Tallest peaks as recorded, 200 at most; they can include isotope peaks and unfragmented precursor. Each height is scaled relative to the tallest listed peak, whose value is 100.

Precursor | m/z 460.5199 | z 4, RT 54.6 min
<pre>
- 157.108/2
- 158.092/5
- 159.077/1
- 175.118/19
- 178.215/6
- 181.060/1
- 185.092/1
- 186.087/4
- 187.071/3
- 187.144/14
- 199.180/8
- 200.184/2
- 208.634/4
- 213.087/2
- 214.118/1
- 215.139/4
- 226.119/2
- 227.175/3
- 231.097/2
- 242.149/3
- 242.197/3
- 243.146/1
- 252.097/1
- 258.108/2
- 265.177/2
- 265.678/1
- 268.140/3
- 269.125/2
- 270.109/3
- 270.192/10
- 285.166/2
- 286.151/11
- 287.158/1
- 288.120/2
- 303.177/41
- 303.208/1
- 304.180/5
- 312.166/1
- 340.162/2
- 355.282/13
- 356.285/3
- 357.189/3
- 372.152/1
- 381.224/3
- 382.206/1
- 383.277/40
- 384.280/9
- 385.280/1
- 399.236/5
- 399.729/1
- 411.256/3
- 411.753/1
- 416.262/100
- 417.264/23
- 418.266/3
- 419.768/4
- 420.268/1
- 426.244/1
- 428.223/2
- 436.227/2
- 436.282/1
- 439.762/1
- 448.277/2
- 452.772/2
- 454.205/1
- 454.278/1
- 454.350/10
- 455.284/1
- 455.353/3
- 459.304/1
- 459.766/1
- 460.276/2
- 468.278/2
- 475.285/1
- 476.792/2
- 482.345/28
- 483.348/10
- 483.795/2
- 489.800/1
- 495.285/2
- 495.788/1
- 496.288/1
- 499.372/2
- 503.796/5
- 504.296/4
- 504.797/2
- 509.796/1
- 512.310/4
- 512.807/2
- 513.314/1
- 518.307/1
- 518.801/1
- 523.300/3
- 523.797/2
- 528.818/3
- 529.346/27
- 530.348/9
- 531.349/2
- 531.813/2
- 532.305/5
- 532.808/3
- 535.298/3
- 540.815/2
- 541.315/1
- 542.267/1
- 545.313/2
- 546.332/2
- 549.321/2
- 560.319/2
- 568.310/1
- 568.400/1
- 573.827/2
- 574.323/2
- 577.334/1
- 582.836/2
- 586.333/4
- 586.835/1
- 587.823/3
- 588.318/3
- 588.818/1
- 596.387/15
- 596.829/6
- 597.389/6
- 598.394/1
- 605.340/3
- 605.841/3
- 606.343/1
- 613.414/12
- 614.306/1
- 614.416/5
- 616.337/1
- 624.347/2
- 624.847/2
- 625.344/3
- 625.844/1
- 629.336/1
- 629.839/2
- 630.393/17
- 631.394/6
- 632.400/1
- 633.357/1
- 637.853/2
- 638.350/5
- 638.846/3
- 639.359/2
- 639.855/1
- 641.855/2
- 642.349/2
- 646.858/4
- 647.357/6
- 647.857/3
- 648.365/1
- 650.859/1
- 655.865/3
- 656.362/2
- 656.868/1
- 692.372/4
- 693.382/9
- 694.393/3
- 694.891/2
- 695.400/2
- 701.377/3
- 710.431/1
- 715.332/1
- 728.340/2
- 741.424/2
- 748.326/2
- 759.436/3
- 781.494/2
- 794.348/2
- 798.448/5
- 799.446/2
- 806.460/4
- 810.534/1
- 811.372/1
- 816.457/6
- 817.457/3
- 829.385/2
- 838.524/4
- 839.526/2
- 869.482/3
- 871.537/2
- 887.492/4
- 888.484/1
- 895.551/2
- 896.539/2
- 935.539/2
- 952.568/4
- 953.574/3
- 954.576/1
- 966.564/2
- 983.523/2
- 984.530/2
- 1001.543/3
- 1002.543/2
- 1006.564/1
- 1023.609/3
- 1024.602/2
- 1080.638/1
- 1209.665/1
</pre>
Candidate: RLIVNK(gg)NAGETLLQR (near certain, 99%)
Modifications: a diglycine remnant of ubiquitin on K6
Chemical formula: C78H139N27O24
Monoisotopic mass: 1838.0486 Da
Bond coverage: 13 of 14
Assignments:
175.118  y1
303.177  y2
416.262  y3
208.634  y3^2
529.346  y4
265.177  y4^2
630.393  y5
759.436  y6
816.457  y7
887.492  y8
1001.543  y9
270.192  b2
383.277  b3
482.345  b4
596.387  b5
838.524  b6
419.768  b6^2
952.568  b7
476.792  b7^2
1023.609  b8
512.310  b8^2
1080.638  b9
540.815  b9^2
1209.665  b10
605.340  b10^2
655.865  b11^2
157.108  y1-18
158.092  y1-17
285.166  y2-18
286.151  y2-17
399.236  y3-17
741.424  y6-18
798.448  y7-18
399.729  y7-18^2
869.482  y8-18
983.523  y9-18
411.256  b6-17^2
935.539  b7-17
468.278  b7-17^2
503.796  b8-17^2
531.813  b9-18^2
532.305  b9-17^2
596.829  b10-17^2
646.858  b11-18^2
647.357  b11-17^2
242.197  a2
355.282  a3
454.350  a4
810.534  a6
159.077  int(GE-28)
186.087  int(NA)
187.071  int(GE)
187.144  int(TL-28)
199.180  int(LI-28)
213.087  int(ET-18)
214.118  int(VN)
215.139  int(TL)
227.175  int(LI)
231.097  int(ET)
242.149  int(LQ)
258.108  int(AGE)
270.109  int(GET-18)
288.120  int(GET)
357.189  int(NK(gg))
372.152  int(NAGE)
428.223  int(K(gg)NA)
542.267  int(NK(gg)NA)
200.184  int(LI-28) M+1
304.180  y2 M+1
356.285  a3 M+1
384.280  b3 M+1
385.280  b3 M+2
417.264  y3 M+1
418.266  y3 M+2
420.268  b6^2 M+1
455.353  a4 M+1
483.348  b4 M+1
504.296  b8-17^2 M+1
504.797  b8-17^2 M+2
512.807  b8^2 M+1
530.348  y4 M+1
531.349  y4 M+2
532.808  b9-17^2 M+1
541.315  b9^2 M+1
597.389  b5 M+1
598.394  b5 M+2
605.841  b10^2 M+1
606.343  b10^2 M+2
631.394  y5 M+1
632.400  y5 M+2
647.857  b11-17^2 M+1
656.362  b11^2 M+1
656.868  b11^2 M+2
799.446  y7-18 M+1
817.457  y7 M+1
839.526  b6 M+1
953.574  b7 M+1
954.576  b7 M+2
984.530  y9-18 M+1
1002.543  y9 M+1

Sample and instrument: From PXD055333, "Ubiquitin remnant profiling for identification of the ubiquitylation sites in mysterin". Organism(s): Homo sapiens. Recorded for this sample: strain: HEK293T; material: cells; genotype: mysterin RING finger and ATPase mutant (H4014N/K2426A/K2775A) overexpression; extract: K-ε-GG ubiquitin remnant peptide enrichment. The digestion used trypsin. Recorded with HCD fragmentation (instrument: Orbitrap Fusion Lumos).